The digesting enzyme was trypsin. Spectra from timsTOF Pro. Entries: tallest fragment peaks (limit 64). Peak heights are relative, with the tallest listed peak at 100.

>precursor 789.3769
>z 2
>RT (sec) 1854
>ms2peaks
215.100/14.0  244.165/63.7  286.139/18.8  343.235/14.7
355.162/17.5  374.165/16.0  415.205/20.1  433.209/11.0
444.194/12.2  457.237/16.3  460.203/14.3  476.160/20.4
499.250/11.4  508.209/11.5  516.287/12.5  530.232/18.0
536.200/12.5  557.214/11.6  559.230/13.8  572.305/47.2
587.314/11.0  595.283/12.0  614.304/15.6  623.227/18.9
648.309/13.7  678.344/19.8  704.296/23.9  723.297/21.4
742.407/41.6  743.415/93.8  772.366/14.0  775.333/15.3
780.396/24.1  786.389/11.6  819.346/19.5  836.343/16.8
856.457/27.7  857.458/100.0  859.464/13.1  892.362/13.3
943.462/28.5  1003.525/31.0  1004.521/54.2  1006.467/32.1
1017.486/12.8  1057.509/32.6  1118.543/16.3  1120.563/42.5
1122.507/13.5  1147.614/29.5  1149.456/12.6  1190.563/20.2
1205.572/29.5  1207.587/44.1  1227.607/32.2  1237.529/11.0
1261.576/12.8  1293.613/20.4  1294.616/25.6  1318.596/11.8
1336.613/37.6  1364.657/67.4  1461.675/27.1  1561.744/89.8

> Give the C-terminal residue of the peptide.
K, lysine.

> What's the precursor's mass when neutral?
1576.739 Da, the result of (m/z minus 1.00728) times 2.

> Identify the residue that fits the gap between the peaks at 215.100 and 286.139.
Peak-to-peak difference 71.039; matches alanine (A), residue mass 71.037.

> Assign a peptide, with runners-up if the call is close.
VDASSDFNGIDNVPK (99%)

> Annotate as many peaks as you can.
[(215.100, "b2"), (244.165, "y2"), (286.139, "b3"), (343.235, "y3"), (355.162, "b4-H2O"), (460.203, "b5"), (557.214, "b6-H2O"), (572.305, "y5"), (704.296, "b7-H2O"), (742.407, "y7"), (836.343, "b8"), (856.457, "y8"), (1003.525, "y9"), (1006.467, "b10"), (1118.543, "y10"), (1205.572, "y11"), (1461.675, "y14-NH3")]

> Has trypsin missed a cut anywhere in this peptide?
None were missed.

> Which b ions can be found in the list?
b2, b3, b5, b8 and b10.

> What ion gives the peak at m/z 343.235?
m/z 343.235 is assigned as y3, that is, the last 3 residues (VPK), charge 1+.

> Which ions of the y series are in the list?
y2, y3, y5, y7, y8, y9, y10 and y11.